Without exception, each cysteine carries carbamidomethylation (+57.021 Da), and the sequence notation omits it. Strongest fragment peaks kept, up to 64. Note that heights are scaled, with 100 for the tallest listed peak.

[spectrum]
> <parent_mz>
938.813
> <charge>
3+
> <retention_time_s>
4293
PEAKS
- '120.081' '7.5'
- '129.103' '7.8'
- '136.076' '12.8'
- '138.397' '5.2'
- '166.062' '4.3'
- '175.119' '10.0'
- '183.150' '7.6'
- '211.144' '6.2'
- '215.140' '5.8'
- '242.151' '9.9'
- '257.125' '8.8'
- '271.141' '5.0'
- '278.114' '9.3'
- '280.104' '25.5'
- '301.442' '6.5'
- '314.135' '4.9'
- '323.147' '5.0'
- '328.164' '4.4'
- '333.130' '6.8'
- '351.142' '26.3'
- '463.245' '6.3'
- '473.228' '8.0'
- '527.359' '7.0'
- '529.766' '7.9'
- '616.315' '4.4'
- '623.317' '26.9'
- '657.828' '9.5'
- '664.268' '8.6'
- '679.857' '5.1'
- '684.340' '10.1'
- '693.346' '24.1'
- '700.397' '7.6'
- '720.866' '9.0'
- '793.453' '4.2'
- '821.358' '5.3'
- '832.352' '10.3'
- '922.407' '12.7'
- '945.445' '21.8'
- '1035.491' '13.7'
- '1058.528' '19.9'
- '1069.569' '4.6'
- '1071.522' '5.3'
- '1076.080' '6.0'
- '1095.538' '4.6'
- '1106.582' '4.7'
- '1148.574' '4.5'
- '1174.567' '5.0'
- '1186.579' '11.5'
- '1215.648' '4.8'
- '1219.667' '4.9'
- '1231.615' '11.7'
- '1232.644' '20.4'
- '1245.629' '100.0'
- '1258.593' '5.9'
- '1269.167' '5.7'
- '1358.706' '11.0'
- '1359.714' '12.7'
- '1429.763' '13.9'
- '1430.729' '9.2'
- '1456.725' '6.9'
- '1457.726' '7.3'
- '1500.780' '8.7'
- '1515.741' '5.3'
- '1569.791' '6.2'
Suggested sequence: (fo)-HNAPDTPALLQQAALPLLTNEDCKR, 0.65 or another sequence or form, 0.35
Measured neutral mass: 2813.417 Da
Identified fragments: b1 166.062, y1 175.119, internal LP-CO 183.150, internal LP 211.144, internal LT 215.140, internal LQ 242.151, internal QQ 257.125, internal QAA 271.141, b2 280.104, internal PDT 314.135, a3 323.147, internal QQA 328.164, b3-H2O 333.130, b3 351.142, y3 463.245, b9++ 473.228, b10++ 529.766, y10++ 623.317, b12++ 657.828, b6 664.268, y11++ 679.857, b13-H2O++ 684.340, b13++ 693.346, y6 821.358, b8 832.352, y7 922.407, b9 945.445, y8 1035.491, b10 1058.528, y19++ 1076.080, y9 1148.574, b11 1186.579, y22++ 1232.644, y10 1245.629, y11 1358.706, y11 isotope 1359.714, y12 1429.763, b14 1456.725, b14 isotope 1457.726, y13 1500.780, b15 1569.791

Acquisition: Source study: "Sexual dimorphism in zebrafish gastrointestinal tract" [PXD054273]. Species sampled: Danio rerio. enzyme=trypsin. Acquired on Q Exactive HF with HCD.